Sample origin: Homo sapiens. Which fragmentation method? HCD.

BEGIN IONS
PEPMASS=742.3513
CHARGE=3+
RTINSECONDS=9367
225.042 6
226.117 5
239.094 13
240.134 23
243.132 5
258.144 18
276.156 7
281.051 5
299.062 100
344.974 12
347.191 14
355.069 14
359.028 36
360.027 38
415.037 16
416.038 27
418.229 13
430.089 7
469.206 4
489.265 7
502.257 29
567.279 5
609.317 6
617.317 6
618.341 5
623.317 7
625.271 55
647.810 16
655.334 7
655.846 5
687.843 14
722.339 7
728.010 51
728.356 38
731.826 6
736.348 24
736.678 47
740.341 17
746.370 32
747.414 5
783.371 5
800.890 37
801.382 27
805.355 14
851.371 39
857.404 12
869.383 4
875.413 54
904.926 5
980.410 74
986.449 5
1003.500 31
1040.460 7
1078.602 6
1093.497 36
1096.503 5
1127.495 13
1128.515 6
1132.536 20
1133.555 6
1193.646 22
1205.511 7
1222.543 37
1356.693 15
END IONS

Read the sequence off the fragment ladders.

With a charge of 3+, the precursor at m/z 742.3513 amounts to 2224.032 Da as a neutral molecule.

With water plus a proton (19.018) as the starting point, the y ladder from the C-terminus reads:
y2 276.156: +257.138 = a gap, perhaps E + K, or R + T
y3 347.191: +71.035 = A
y4 418.229: +71.038 = A
y5 489.265: +71.036 = A
y6 617.317: +128.052 = Q
y7 746.370: +129.053 = E
y8 875.413: +129.043 = E
y9 1003.500: +128.087 = K
y10 1132.536: +129.036 = E
From the final y ion to the full peptide (MH+): 1092.50 = a gap, left open

In the b series, reading runs from the N-terminus and begins at a proton (1.007):
b 625.271: +624.264 = a gap, left open
b 722.339: +97.068 = P
b 851.371: +129.032 = E
b 980.410: +129.039 = E
b 1093.497: +113.087 = L/I
b 1222.543: +129.046 = E

These steps get as far as (624.264 Da)PEELEKEEQAAA(257.138 Da), leaving the gaps open. Any L could be I.

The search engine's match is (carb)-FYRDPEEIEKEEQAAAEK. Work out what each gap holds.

(carb)-FYRD accounts for the 624.264 gap (calc. 624.266).
EK accounts for the 257.138 gap (calc. 257.138).
Peptide mass: 2224.028 Da (calculated).

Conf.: secure
Peaks accounted for: 276.16: y2; 347.19: y3; 418.23: y4; 489.27: y5; 617.32: y6; 746.37: y7; 875.41: y8; 1003.50: y9; 502.26: y9^2; 1132.54: y10; 623.32: y11^2; 687.84: y12^2; 800.89: y14^2; 625.27: b4; 722.34: b5; 851.37: b6; 980.41: b7; 1093.50: b8; 1222.54: b9; 740.34: b11^2; 258.14: y2-H2O; 728.36: y7-H2O; 857.40: y8-H2O; 1205.51: b9-NH3; 731.83: b11-NH3^2; 736.35: parent-H2O^3; 736.68: parent-NH3^3; 243.13: int EI